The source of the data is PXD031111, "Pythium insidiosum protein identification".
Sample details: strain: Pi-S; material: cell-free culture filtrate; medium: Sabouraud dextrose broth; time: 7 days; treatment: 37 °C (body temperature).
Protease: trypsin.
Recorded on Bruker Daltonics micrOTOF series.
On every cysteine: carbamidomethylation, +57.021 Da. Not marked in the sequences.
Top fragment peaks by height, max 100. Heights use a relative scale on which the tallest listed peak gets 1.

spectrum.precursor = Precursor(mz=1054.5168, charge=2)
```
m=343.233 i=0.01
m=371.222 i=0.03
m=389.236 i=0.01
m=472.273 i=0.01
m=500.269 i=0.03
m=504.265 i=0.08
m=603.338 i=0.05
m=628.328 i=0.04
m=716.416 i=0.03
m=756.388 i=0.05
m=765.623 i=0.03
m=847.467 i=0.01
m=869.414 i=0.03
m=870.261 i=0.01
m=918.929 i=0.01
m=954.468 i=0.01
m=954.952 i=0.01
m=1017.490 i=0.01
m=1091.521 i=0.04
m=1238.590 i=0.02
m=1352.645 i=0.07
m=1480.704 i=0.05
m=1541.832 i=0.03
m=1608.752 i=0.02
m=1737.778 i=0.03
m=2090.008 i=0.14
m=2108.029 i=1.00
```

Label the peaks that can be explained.
- y4, 504.265
- y11, 1352.645
- y5, 603.338
- y12, 1480.704
- b7, 756.388
- y9, 1091.521
- b6, 628.328
- y6, 716.416
- y14, 1737.778
- y14++, 869.414
- b5, 500.269
- b4, 371.222
- y13, 1608.752
- y10, 1238.590
- a4, 343.233
- y3, 389.236
- y16++, 954.468
- y15++, 918.929
- b9, 1017.490
- y7, 847.467
- a5, 472.273

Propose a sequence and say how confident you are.
LSAVEQQNFDEMIVDLEK - 99%

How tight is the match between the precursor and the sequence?
Since the calculated m/z is 1054.5144, the error works out to +2.2 ppm.

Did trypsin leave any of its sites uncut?
Missed cleavages: none.

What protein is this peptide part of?
Malate dehydrogenase (P43SY_008610, A0AAD5LJL8, Pythium insidiosum), residues 315 to 332.